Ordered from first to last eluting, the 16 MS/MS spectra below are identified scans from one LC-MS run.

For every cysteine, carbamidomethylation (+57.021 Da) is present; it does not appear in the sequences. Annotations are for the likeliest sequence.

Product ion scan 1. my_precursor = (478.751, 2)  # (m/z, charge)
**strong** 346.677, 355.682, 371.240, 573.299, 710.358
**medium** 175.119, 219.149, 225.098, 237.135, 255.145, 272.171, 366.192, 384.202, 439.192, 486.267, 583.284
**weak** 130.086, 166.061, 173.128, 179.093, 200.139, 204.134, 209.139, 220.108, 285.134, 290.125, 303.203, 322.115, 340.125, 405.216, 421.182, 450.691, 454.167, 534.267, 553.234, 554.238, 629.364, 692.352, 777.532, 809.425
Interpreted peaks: 175.119: y1+ +R; 272.171: y2+ +P; 371.240: y3+ +V; 486.267: y4+ +D; 573.299: y5+ +S; 710.358: y6+ +H; 355.682: y6++; 809.425: y7+ +V; 405.216: y7++; 384.202: b3+ +FVH; 255.145: y2-NH3+; 692.352: y6-H2O+; 346.677: y6-H2O++; 366.192: b3-H2O+; 219.149: a2+; 209.139: int(VH-CO); 225.098: int(HS); 237.135: int(VH); 322.115: int(HSD-H2O); 340.125: int(HSD); 439.192: int(VHSD)
Likeliest peptide: FVHSDVPR - 0.99

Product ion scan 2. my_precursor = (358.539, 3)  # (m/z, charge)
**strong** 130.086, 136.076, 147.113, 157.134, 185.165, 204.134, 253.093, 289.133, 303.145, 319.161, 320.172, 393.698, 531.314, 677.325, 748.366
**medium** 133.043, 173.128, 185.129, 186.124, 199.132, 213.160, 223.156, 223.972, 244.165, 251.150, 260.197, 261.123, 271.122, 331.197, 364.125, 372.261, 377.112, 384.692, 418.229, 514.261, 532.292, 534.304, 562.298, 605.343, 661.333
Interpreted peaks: 147.113: y1+ +K; 204.134: y2+ +G; 748.366: y8+; 213.160: b2+ +LV; 130.086: y1-NH3+; 186.124: y2-H2O+; 185.165: a2+
Likeliest peptide: LVLLGDMGAGK - 0.90

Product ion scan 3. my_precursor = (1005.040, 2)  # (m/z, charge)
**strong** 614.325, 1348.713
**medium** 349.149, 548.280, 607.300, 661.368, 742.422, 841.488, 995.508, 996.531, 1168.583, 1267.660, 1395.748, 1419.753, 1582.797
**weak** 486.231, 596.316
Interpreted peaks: 614.325: y6+; 742.422: y7+ +K; 841.488: y8+ +V; 1348.713: y12+; 1419.753: y13+ +A; 1582.797: y14+ +Y; 661.368: b6+; 1168.583: b10+; 1267.660: b11+ +V; 1395.748: b12+ +K; 996.531: parent-NH3++; 349.149: int(ANY); 607.300: int(PSHWV)
Likeliest peptide: LKANYAPSHWVKPGQGQK - 0.90

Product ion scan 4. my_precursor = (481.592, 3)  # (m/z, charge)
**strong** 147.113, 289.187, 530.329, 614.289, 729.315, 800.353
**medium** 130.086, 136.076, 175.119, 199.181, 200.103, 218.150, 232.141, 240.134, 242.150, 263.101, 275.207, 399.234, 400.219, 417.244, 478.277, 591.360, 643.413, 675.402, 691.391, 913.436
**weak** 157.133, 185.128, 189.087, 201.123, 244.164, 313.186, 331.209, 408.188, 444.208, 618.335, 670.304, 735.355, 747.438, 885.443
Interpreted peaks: 147.113: y1+ +K; 218.150: y2+ +A; 289.187: y3+ +A; 417.244: y4+ +Q; 530.329: y5+ +L; 643.413: y6+ +L; 614.289: b6+; 729.315: b7+ +D; 800.353: b8+ +A; 913.436: b9+ +L; 130.086: y1-NH3+; 201.123: y2-NH3+; 399.234: y4-H2O+; 400.219: y4-NH3+; 189.087: a2+; 885.443: a9+; 157.133: int(AL-CO); 185.128: int(AL); 200.103: int(QA); 242.150: int(LQ); 313.186: int(LQA)
Likeliest peptide: DTRPSGDALLQAAK - 0.99

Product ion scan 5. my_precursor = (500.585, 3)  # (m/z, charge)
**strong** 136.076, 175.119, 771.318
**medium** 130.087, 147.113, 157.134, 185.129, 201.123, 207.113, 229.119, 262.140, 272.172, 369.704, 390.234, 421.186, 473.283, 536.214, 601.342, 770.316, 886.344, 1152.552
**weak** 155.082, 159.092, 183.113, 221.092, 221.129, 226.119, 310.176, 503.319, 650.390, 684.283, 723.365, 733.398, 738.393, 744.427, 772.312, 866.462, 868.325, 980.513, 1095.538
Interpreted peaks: 147.113: y1+ +K; 262.140: y2+ +D; 390.234: y3+ +K; 503.319: y4+ +I; 650.390: y5+ +F; 866.462: y7+ +SE; 980.513: y8+ +N; 1095.538: y9+ +D; 1152.552: y10+ +G; 185.129: b2+ +LA; 130.087: y1-NH3+; 157.134: a2+; 221.092: int(YG); 136.076: immonium Y
Likeliest peptide: LAYGDNSEFIKDK - 0.99

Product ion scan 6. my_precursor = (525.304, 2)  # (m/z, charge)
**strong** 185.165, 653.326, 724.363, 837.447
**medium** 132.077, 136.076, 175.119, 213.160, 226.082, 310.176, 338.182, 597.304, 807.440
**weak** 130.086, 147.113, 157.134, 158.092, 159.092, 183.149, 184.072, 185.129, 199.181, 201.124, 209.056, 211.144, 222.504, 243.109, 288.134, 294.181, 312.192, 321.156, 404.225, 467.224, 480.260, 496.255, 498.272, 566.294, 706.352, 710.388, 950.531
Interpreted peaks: 175.119: y1+ +R; 338.182: y2+ +Y; 467.224: y3+ +E; 566.294: y4+ +V; 653.326: y5+ +S; 724.363: y6+ +A; 837.447: y7+ +I; 950.531: y8+ +I; 213.160: b2+ +VI; 158.092: y1-NH3+; 321.156: y2-NH3+; 706.352: y6-H2O+; 185.165: a2+; 157.134: int(IA-CO); 185.129: int(IA); 136.076: immonium Y
Likeliest peptide: VIIASVEYR - 0.99

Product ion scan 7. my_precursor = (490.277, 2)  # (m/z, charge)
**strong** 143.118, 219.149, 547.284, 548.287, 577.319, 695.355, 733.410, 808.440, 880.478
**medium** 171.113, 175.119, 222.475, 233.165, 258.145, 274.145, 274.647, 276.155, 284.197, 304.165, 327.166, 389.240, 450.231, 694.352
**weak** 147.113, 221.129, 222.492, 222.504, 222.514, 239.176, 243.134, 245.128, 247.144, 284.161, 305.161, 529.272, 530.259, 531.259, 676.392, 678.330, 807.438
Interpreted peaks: 147.113: y1+ +K; 276.155: y2+ +E; 389.240: y3+ +L; 577.319: y5+ +ST; 676.392: y6+ +V; 733.410: y7+ +G; 880.478: y8+ +F; 247.144: b2+ +VF; 304.165: b3+ +G; 258.145: y2-H2O+; 219.149: a2+
Likeliest peptide: VFGVSTLEK - 0.99

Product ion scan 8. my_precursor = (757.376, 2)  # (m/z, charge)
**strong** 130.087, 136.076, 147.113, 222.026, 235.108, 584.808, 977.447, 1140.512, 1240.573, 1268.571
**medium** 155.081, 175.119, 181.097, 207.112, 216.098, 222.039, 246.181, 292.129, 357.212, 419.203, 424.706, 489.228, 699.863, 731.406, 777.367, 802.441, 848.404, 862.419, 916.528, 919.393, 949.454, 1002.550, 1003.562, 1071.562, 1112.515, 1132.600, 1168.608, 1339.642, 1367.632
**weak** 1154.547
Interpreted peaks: 147.113: y1+ +K; 246.181: y2+ +V; 699.863: y12++; 419.203: b3+ +DFR; 777.367: b7+; 848.404: b8+ +A; 424.706: b8++; 977.447: b9+ +E; 489.228: b9++; 1140.512: b10+ +Y; 1268.571: b11+ +Q; 1367.632: b12+ +V; 130.087: y1-NH3+; 357.212: y3-NH3+; 235.108: a2+; 949.454: a9+; 1112.515: a10+; 1240.573: a11+; 1339.642: a12+; 155.081: int(PG); 292.129: int(YQ); 136.076: immonium Y
Likeliest peptide: DFRPGGFAEYQVK - 0.99

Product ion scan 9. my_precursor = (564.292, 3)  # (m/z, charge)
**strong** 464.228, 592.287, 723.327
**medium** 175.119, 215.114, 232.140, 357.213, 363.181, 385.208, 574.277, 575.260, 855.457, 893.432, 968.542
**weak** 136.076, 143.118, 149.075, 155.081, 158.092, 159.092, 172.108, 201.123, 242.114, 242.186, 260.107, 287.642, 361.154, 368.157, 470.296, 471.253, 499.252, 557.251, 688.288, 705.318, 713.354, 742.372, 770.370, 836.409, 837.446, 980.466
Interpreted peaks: 175.119: y1+ +R; 232.140: y2+ +G; 363.181: y3+ +M; 464.228: y4+ +T; 592.287: y5+ +Q; 723.327: y6+ +M; 836.409: y7+ +I; 893.432: y8+ +G; 980.466: y9+ +S; 242.186: b2+ +LK; 357.213: b3+ +D; 470.296: b4+ +L; 855.457: b9+; 968.542: b10+ +I; 158.092: y1-NH3+; 215.114: y2-NH3+; 574.277: y5-H2O+; 575.260: y5-NH3+; 287.642: y5-H2O++; 705.318: y6-H2O+; 837.446: b9-H2O+; 155.081: int(PG); 242.114: int(PGS); 260.107: int(MQ); 361.154: int(MQT); 499.252: int(PGSSGI)
Likeliest peptide: LKDLPGSSGIMQTMGR - 0.99

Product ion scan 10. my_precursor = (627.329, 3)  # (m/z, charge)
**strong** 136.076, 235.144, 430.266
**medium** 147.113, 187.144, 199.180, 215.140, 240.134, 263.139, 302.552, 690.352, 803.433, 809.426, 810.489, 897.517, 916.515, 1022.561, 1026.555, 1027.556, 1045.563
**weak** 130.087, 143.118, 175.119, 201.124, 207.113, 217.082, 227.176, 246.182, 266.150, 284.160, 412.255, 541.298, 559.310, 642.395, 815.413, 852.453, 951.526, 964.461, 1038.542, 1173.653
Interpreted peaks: 147.113: y1+ +K; 246.182: y2+ +V; 430.266: y4+ +PS; 559.310: y5+ +E; 690.352: y6+ +M; 803.433: y7+ +I; 916.515: y8+ +L; 1045.563: y9+ +E; 1173.653: y10+ +K; 809.426: y14++; 263.139: b2+ +VY; 964.461: b8+; 130.087: y1-NH3+; 412.255: y4-H2O+; 541.298: y5-H2O+; 1027.556: y9-H2O+; 235.144: a2+; 199.180: int(LI-CO); 201.124: int(VT); 217.082: int(TD); 227.176: int(LI); 266.150: int(PSV-H2O); 284.160: int(PSV); 136.076: immonium Y
Likeliest peptide: VYVTDEKELIMEPSVK - 0.99

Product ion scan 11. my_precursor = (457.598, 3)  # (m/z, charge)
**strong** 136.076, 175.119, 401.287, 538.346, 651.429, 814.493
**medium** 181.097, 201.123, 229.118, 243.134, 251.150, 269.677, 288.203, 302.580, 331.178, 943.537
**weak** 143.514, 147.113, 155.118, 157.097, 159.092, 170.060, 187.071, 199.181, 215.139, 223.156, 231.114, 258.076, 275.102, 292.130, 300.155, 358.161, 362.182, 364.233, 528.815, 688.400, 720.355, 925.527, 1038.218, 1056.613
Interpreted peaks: 175.119: y1+ +R; 288.203: y2+ +L; 401.287: y3+ +L; 538.346: y4+ +H; 269.677: y4++; 651.429: y5+ +I; 814.493: y6+ +Y; 943.537: y7+ +E; 1056.613: y8+ +L; 528.815: y8++; 720.355: b6+; 925.527: y7-H2O+; 187.071: int(AD); 201.123: int(DL-CO); 215.139: int(LE-CO); 223.156: int(IH-CO); 229.118: int(DL); 243.134: int(LE); 251.150: int(IH); 300.155: int(ADL); 358.161: int(DLE); 364.233: int(IHL); 136.076: immonium Y
Likeliest peptide: KADLEYIHLLR - 0.99

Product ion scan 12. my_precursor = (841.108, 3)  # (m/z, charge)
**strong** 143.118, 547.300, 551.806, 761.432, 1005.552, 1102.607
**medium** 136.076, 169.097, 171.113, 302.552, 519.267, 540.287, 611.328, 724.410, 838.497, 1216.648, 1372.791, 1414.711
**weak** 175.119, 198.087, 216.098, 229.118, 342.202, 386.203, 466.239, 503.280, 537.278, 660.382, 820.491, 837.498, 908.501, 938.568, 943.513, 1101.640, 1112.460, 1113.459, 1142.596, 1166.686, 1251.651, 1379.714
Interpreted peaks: 175.119: y1+ +R; 547.300: y4+ +PFQ; 660.382: y5+ +L; 761.432: y6+ +T; 908.501: y7+ +F; 1005.552: y8+ +P; 503.280: y8++; 1102.607: y9+ +P; 551.806: y9++; 1216.648: y10+ +N; 1379.714: y11+ +Y; 943.513: b9+; 1142.596: b11+ +AQ; 143.118: int(VA-CO); 171.113: int(VA); 229.118: int(VE); 136.076: immonium Y
Likeliest peptide: IKEGTSVEVAQYNPPFTLPFQR - 0.90

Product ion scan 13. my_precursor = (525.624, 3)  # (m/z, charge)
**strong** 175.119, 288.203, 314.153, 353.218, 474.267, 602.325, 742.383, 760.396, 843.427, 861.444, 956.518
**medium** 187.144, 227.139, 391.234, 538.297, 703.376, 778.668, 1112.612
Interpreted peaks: 175.119: y1+ +R; 288.203: y2+ +I; 474.267: y4+ +GE; 602.325: y5+ +Q; 703.376: y6+ +T; 760.396: y7+ +G; 861.444: y8+ +T; 742.383: y7-H2O+; 843.427: y8-H2O+; 956.518: y9-H2O+; 1112.612: y11-H2O+; 314.153: b3-H2O+
Likeliest peptide: MSIIGVLTGTQGEIR - 0.99

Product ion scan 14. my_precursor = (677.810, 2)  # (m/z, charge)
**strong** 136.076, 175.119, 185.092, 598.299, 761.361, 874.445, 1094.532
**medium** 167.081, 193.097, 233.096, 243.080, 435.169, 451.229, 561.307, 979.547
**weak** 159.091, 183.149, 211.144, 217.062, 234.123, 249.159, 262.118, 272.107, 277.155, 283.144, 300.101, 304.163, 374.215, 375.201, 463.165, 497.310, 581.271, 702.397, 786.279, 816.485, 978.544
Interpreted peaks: 175.119: y1+ +R; 304.163: y2+ +E; 451.229: y3+ +F; 598.299: y4+ +F; 761.361: y5+ +Y; 874.445: y6+ +L; 1094.532: y8+ +GY; 581.271: y4-NH3+; 243.080: b2-H2O+; 300.101: b3-H2O+; 463.165: b4-H2O+; 233.096: a2+; 249.159: int(YL-CO); 277.155: int(YL); 136.076: immonium Y
Likeliest peptide: EMGYLYFFER - 0.99

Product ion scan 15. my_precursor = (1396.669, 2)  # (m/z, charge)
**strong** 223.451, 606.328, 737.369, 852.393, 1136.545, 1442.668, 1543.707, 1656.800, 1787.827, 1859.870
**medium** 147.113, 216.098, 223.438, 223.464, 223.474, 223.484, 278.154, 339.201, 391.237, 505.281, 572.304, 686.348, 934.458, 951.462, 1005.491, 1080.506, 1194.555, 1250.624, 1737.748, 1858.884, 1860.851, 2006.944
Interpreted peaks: 147.113: y1+ +K; 278.154: y2+ +M; 391.237: y3+ +L; 505.281: y4+ +N; 606.328: y5+ +T; 737.369: y6+ +M; 852.393: y7+ +D; 951.462: y8+ +V; 1080.506: y9+ +E; 1194.555: y10+ +N; 1442.668: y12+ +TF; 1543.707: y13+ +T; 1656.800: y14+ +L; 1787.827: y15+ +M; 1858.884: y16+ +A; 572.304: b5+; 686.348: b6+ +N; 934.458: b8+ +TF; 1005.491: b9+ +A; 1136.545: b10+ +M; 339.201: b3-H2O+; 216.098: int(SQ)
Likeliest peptide: LKDSQNTFAMLTTFNEVDMTNLMK - 0.99

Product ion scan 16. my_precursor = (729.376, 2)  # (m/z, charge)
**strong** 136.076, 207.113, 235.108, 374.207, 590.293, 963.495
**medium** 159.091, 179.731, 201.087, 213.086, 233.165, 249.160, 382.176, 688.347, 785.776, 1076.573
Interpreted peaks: 590.293: y4+; 963.495: y7+ +PYL; 1076.573: y8+ +I; 235.108: b2+ +SF; 382.176: b3+ +F; 207.113: a2+; 374.207: int(IPY); 688.347: int(PYLWQ); 136.076: immonium Y; 159.091: immonium W
Likeliest peptide: SFFIPYLWQEK - 0.90

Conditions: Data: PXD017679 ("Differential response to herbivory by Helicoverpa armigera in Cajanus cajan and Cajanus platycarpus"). The sample originates from Cajanus cajan. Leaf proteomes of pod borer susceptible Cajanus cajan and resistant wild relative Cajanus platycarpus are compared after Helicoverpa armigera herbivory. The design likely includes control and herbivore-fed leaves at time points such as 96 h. Leaf protein extraction, FASP digestion with trypsin, C18 stage-tip cleanup, LC-MS/MS on Q Exactive HF. Conditions of this sample: material: leaf. Cleaved with trypsin. The spectra were recorded on Q Exactive HF.